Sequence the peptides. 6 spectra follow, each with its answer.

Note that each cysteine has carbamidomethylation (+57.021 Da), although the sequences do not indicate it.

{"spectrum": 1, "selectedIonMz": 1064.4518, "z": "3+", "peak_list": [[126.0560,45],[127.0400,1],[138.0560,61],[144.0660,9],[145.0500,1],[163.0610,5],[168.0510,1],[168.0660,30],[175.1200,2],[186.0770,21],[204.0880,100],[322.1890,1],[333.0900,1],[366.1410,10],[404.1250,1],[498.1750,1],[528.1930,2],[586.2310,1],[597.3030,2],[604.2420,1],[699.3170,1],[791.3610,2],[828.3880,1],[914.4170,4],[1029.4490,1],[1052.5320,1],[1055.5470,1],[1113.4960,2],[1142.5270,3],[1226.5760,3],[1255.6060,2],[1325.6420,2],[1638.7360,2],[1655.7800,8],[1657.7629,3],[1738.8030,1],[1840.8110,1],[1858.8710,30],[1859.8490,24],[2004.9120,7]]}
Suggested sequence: GCDASILLDNSTSFR carrying about 1534 Da of N-glycan of unsettled composition, taking the precursor as the M+2 isotope peak (90%)
Observed mass: 3190.334 Da
Ion assignments: HexNAc oxonium = 204.0880 | HexNAc fragment oxonium = 138.0560 | Y1 = 1858.8710 | HexNAc-2H2O oxonium = 168.0660 | HexNAc-H2O oxonium = 186.0770 | HexHexNAc oxonium = 366.1410 | HexNAc fragment oxonium = 144.0660 | Y0 = 1655.7800 | Y1+Fuc = 2004.9120 | Hex2HexNAc oxonium = 528.1930 | y1 = 175.1200 | y5 = 597.3030 | y14-NH3 2+ = 791.3610 | b6 = 604.2420 | y2 = 322.1890 | b4 = 404.1250 | Y0 2+ = 828.3880 | b3 = 333.0900 | b7-H2O = 699.3170 | b6-H2O = 586.2310

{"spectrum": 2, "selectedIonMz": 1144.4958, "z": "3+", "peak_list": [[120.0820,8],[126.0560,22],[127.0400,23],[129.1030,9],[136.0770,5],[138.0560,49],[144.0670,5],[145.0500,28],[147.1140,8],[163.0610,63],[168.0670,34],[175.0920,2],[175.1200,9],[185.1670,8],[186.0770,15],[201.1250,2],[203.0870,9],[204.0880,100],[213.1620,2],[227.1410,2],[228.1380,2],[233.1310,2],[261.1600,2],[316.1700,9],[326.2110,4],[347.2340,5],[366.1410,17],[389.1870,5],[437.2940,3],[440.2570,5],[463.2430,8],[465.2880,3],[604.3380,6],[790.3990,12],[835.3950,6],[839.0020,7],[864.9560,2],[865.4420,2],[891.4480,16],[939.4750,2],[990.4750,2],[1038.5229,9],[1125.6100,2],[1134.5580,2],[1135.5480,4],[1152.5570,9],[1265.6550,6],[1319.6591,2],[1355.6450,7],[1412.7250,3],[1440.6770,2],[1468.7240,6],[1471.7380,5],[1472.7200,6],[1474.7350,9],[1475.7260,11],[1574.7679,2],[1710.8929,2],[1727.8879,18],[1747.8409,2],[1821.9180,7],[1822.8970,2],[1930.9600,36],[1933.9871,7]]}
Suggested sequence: AMLFIN(+1702.58)FTGEGAESLK picked at isotope +1 (90%)
Formula: C142H228N20O74S
Theoretical neutral mass: 3429.4413 Da
Matched intensity: 59%
Observed mass: 3430.466 Da (M+1 peak)
Ion assignments: HexNAc oxonium = 204.0880 | HexNAc fragment oxonium = 138.0560 | Y1 = 1930.9600 | HexNAc-2H2O oxonium = 168.0670 | Y0 = 1727.8879 | HexHexNAc oxonium = 366.1410 | y9 = 891.4480 | HexNAc-H2O oxonium = 186.0770 | y8 = 790.3990 | y1-H2O = 129.1030 | b3 = 316.1700 | b2 = 203.0870 | y11 = 1152.5570 | y10 = 1038.5229 | imm. F = 120.0820 | y1 = 147.1140 | b4 = 463.2430 | y12 = 1265.6550 | y6 = 604.3380 | HexNAc fragment oxonium = 144.0670 | y3 = 347.2340 | y11-NH3 = 1135.5480 | y13 = 1412.7250 | internal SL = 201.1250 | y11-H2O = 1134.5580 | a2 = 175.0920 | internal IN = 228.1380

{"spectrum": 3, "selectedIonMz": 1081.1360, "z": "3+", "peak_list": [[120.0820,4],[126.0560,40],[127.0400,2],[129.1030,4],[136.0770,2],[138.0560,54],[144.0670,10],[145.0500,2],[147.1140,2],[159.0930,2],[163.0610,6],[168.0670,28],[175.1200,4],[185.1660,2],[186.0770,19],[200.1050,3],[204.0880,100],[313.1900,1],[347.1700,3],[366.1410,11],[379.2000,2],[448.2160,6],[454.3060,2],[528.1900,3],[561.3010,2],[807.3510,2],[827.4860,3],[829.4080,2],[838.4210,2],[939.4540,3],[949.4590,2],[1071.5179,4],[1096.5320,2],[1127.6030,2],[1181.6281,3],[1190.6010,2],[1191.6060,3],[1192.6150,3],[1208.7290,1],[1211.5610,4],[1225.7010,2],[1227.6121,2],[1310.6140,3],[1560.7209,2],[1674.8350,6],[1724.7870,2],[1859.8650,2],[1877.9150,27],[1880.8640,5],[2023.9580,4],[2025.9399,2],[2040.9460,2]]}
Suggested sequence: FGLSYVDFAN(+1565.56)ITGDR picked at isotope +1 (90%)
Formula: C136H210N22O68
Theoretical neutral mass: 3239.3651 Da
Matched intensity: 71%
Observed mass: 3240.386 Da (M+1 peak)
Ion assignments: HexNAc oxonium = 204.0880 | HexNAc fragment oxonium = 138.0560 | HexNAc-2H2O oxonium = 168.0670 | Y1 = 1877.9150 | HexNAc-H2O oxonium = 186.0770 | HexHexNAc oxonium = 366.1410 | HexNAc fragment oxonium = 144.0670 | Y0 = 1674.8350 | y4 = 448.2160 | y1 = 175.1200 | Y1+Fuc = 2023.9580 | imm. F = 120.0820 | y3 = 347.1700 | Hex2HexNAc oxonium = 528.1900 | Y1 2+ = 939.4540 | imm. Y = 136.0770 | y5 = 561.3010 | b11 = 1227.6121

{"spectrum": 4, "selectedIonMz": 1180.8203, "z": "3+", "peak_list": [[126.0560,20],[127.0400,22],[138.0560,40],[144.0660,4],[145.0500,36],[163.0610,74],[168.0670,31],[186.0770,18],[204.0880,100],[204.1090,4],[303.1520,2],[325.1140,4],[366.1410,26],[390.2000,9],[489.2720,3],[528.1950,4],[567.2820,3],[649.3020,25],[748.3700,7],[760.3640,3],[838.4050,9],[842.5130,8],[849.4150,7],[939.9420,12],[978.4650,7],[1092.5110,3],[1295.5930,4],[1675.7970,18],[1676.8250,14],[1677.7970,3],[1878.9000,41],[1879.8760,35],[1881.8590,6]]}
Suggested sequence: GVAENLN(+1864.63)ETVCVQDK (90%)
Formula: C138H230N22O82S
Theoretical neutral mass: 3539.4225 Da
Matched intensity: 61%
Observed mass: 3539.439 Da
Ion assignments: HexNAc oxonium = 204.0880 | Y1 = 1878.9000 | HexNAc fragment oxonium = 138.0560 | HexNAc-2H2O oxonium = 168.0670 | HexHexNAc oxonium = 366.1410 | y5 = 649.3020 | HexNAc-H2O oxonium = 186.0770 | Y0 = 1675.7970 | Y1 2+ = 939.9420 | Y0 2+ = 838.4050 | y3 = 390.2000 | y6 = 748.3700 | y7 = 849.4150 | y8 = 978.4650 | Hex2HexNAc oxonium = 528.1950 | HexNAc fragment oxonium = 144.0660 | y4 = 489.2720 | b6-NH3 = 567.2820 | y9 = 1092.5110 | y13 2+ = 760.3640

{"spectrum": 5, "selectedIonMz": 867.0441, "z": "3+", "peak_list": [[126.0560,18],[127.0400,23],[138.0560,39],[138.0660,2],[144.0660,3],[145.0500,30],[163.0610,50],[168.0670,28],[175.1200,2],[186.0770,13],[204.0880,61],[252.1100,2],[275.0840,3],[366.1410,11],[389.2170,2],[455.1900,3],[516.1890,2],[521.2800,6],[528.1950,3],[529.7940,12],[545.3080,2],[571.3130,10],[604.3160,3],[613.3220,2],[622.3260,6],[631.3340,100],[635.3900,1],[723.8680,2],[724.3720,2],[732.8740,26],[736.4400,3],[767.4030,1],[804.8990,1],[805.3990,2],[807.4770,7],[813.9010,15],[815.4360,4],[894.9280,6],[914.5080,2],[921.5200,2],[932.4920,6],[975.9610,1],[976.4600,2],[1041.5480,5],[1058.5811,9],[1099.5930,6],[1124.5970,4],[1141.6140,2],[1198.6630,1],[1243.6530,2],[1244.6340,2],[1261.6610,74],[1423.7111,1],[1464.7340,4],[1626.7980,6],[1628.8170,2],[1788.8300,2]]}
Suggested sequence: HN(+1540.53)ATLSFIR (90%)
Formula: C105H171N17O58
Theoretical neutral mass: 2598.0954 Da
Matched intensity: 68%
Observed mass: 2598.110 Da
Ion assignments: Y1 2+ = 631.3340 | Y1 = 1261.6610 | HexNAc oxonium = 204.0880 | HexNAc fragment oxonium = 138.0560 | HexNAc-2H2O oxonium = 168.0670 | Y2 2+ = 732.8740 | Y3 2+ = 813.9010 | HexNAc-H2O oxonium = 186.0770 | Y0 2+ = 529.7940 | HexHexNAc oxonium = 366.1410 | Y0 = 1058.5811 | y7 = 807.4770 | Y4 2+ = 894.9280 | Y3 = 1626.7980 | Y2 = 1464.7340 | y6 = 736.4400 | HexNAc fragment oxonium = 144.0660 | Hex2HexNAc oxonium = 528.1950 | y1 = 175.1200 | Y5 2+ isotope = 976.4600 | y8 = 921.5200 | b2 = 252.1100 | y5 = 635.3900 | Y5 2+ = 975.9610

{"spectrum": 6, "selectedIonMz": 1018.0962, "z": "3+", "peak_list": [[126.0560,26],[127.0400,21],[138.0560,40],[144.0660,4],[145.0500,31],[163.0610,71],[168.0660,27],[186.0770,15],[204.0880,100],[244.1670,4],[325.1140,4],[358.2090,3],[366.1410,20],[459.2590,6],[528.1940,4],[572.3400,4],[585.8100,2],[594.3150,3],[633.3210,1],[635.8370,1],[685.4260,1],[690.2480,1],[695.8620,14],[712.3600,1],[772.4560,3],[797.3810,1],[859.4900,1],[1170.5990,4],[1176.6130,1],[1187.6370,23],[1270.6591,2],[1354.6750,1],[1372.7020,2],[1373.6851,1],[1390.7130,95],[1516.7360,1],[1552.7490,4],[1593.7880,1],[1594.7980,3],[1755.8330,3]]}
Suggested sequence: VDN(+1864.63)SSLITNPK (90%)
Formula: C120H202N16O74
Theoretical neutral mass: 3051.2535 Da
Matched intensity: 67%
Species: Arabidopsis thaliana
Observed mass: 3051.267 Da
Ion assignments: HexNAc oxonium = 204.0880 | Y1 = 1390.7130 | HexNAc fragment oxonium = 138.0560 | HexNAc-2H2O oxonium = 168.0660 | Y0 = 1187.6370 | HexHexNAc oxonium = 366.1410 | HexNAc-H2O oxonium = 186.0770 | Y1 2+ = 695.8620 | y4 = 459.2590 | y2 = 244.1670 | Hex2HexNAc oxonium = 528.1940 | HexNAc fragment oxonium = 144.0660 | y5 = 572.3400 | Y0 2+ = 594.3150 | y3 = 358.2090 | y7 = 772.4560 | Y3 = 1755.8330 | Y2 = 1593.7880 | y6 = 685.4260 | y8 = 859.4900 | b7-NH3 = 712.3600

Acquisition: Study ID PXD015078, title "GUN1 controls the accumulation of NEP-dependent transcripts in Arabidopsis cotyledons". The specimen is from Arabidopsis thaliana. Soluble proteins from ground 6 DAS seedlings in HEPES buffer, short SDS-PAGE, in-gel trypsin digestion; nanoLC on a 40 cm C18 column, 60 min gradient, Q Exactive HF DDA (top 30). Proteolytic enzyme: trypsin.